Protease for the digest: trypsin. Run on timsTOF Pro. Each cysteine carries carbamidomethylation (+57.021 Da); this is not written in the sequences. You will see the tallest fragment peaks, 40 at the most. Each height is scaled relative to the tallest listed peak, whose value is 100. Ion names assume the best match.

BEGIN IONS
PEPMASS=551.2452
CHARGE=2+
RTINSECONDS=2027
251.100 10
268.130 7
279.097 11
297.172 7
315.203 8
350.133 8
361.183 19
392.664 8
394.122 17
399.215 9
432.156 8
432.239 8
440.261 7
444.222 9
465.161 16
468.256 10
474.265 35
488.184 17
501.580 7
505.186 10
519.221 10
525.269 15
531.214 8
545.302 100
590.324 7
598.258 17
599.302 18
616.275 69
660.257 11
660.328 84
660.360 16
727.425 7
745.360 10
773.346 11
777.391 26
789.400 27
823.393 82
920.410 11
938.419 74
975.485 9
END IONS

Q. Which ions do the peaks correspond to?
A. 361.183: y3 +GER; 474.265: y4 +L; 545.302: y5 +A; 660.328: y6 +D; 823.393: y7 +Y; 938.419: y8 +D; 279.097: b2 +YD; 920.410: y8-H2O; 251.100: a2; 350.133: int(YDA); 394.122: int(DYD); 465.161: int(DYDA)

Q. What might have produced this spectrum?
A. YDYDALGER (prob. 99%)

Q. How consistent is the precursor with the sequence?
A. By calculation the m/z is 551.2460, which means an error of -1.5 ppm.

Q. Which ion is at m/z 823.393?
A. That's y7 at m/z 823.393, in other words the last 7 residues (YDALGER), charge 1+.

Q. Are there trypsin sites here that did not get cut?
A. Zero.